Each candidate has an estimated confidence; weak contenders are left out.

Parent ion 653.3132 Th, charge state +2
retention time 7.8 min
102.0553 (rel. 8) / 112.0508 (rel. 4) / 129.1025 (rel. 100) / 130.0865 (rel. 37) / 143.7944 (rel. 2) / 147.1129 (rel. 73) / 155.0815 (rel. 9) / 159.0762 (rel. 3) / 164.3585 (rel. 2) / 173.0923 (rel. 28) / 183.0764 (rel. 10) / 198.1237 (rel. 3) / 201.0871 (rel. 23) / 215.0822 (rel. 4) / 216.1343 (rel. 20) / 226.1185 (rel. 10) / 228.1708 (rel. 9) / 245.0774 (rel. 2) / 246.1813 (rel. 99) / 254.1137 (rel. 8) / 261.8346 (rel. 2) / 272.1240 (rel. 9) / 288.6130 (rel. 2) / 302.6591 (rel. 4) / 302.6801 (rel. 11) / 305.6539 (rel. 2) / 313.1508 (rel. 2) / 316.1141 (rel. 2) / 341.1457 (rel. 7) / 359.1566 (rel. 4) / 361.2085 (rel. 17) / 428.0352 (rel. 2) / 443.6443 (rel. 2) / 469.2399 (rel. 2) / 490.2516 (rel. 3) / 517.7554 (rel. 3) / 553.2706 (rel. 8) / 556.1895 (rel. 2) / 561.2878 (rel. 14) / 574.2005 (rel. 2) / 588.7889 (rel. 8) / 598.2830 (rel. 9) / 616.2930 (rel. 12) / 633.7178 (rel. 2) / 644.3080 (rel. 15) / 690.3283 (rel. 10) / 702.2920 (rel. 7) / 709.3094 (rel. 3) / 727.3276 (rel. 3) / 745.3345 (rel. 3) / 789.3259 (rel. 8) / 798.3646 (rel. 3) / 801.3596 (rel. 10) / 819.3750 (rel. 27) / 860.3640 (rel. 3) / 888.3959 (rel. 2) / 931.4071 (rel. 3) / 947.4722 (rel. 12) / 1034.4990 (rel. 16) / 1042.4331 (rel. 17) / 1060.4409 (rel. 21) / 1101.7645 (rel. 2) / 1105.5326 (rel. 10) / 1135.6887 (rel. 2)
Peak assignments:
147.1129,y1+ +K
490.2516,y4+ +DDI
561.2878,y5+ +A
690.3283,y6+ +E
819.3750,y7+ +E
947.4722,y8+ +K
1034.4990,y9+ +S
517.7554,y9++
1105.5326,y10+ +A
553.2706,y10++
588.7889,y11++ +A
201.0871,b2+ +EA
272.1240,b3+ +A
359.1566,b4+ +S
616.2930,b6+ +KE
745.3345,b7+ +E
931.4071,b9+ +AD
129.1025,y1-H2O+
130.0865,y1-NH3+
801.3596,y7-H2O+
183.0764,b2-H2O+
254.1137,b3-H2O+
341.1457,b4-H2O+
469.2399,b5-H2O+
598.2830,b6-H2O+
727.3276,b7-H2O+
798.3646,b8-H2O+
102.0553,a1+
173.0923,a2+
644.3080,precursor-H2O++
159.0762,internal AS
198.1237,internal SK-H2O
216.1343,internal SK
316.1141,internal EAD
Likeliest peptide: EAASKEEADDIK 99%
Mods: none | Formula: C53H88N14O24 | Mass error: +1.7 ppm | Backbone bonds with an ion: 10 of 11 | Residues whose order the peaks leave open: D10-I11

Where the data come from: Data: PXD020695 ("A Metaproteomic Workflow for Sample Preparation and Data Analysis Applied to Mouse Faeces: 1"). Conditions of this sample: organism: mouse gut metagenome; material: faeces. Enzymatic digestion was performed using trypsin. The measurements used Q Exactive HF as the mass spectrometer and HCD for fragmentation.